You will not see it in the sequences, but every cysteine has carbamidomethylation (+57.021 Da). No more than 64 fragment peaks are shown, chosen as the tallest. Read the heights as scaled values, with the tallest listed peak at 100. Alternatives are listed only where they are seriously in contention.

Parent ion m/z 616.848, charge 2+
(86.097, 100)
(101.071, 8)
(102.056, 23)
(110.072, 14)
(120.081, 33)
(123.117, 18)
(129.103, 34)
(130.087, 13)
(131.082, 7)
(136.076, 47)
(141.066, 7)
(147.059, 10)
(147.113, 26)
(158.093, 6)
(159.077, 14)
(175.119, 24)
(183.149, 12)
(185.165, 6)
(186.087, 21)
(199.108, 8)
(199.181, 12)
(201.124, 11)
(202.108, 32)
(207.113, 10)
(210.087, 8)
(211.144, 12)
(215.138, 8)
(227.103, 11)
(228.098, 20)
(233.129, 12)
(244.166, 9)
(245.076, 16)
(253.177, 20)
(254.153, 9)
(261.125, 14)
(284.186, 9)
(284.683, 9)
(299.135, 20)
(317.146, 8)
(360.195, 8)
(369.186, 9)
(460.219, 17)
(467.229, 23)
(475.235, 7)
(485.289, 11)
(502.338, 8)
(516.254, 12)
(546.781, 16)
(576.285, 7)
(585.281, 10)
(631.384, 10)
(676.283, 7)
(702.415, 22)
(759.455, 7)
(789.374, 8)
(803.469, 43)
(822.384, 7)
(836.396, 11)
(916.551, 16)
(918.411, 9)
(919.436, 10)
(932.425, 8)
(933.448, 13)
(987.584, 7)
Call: ASSALTAELTLR (0.99)
Mods: none | Chemical formula: C52H93N15O19 | Calculated mass: 1231.6772 Da | Bond coverage: 8 of 11 | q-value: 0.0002 | Taxon: Ectocarpus siliculosus | Observed mass: 1231.681 Da
Assigned peaks: 86.097 is L/I immonium, 803.469 is y7, 175.119 is y1, 102.056 is E immonium, 702.415 is y6, 228.098 is b3-H2O, 299.135 is b4-H2O, 916.551 is y8, 159.077 is b2, 485.289 is y9-H2O 2+, 631.384 is y5, 317.146 is b4, 502.338 is y4, 131.082 is a2, 141.066 is b2-H2O, 987.584 is y9, 158.093 is y1-NH3

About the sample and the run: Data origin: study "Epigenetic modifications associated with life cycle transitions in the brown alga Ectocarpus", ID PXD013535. The sample was obtained from Ectocarpus siliculosus. Experimental condition: strain: Ec32; material: histones from isolated nuclei; extract: acid-extracted histones, SDS-PAGE gel band, protease digest. Enzyme: trypsin. Note that the data were acquired on Q Exactive HF-X with HCD fragmentation.